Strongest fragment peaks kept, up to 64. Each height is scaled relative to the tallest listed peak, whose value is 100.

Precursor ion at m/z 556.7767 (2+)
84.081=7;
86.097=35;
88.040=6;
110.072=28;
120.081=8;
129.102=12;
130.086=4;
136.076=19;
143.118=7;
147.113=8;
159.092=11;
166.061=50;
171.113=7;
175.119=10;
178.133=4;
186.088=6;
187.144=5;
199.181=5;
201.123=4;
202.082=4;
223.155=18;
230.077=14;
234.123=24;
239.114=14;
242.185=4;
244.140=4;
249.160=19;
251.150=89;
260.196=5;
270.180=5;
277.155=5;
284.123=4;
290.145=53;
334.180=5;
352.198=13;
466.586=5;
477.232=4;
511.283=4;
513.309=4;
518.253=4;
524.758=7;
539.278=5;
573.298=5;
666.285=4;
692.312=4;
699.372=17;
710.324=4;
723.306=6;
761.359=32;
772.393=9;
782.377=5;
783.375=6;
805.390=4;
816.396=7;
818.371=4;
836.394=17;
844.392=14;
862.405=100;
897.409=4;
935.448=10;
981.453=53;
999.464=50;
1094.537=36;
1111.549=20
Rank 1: IHTGWLDS[+27.9949]R - 0.90
Modified residues: formylation on S8; Chemical formula: C49H73N15O15
Explained peaks: y7+ 862.405, b2+ 251.150, y2+ 290.145, y8-H2O+ 981.453, y8+ 999.464, imm L/I 86.097, y6+ 761.359, imm H 110.072, a2+ 223.155, int. HT 239.114, y7-H2O+ 844.392, b3+ 352.198, imm W 159.092, y1+ 175.119, imm D 88.040, y4+ 518.253

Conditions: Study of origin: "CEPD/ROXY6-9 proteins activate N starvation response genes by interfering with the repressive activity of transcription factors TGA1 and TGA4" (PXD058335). Species of origin: Arabidopsis thaliana. Experimental condition: strain: Col-0; material: root; treatment: biotin 150 µM, 1 h; extract: streptavidin pull-down of biotinylated proteins. The protease here was trypsin. The mass spectrometer was Q Exactive HF. Note that fragments of known charge are reported as if singly charged.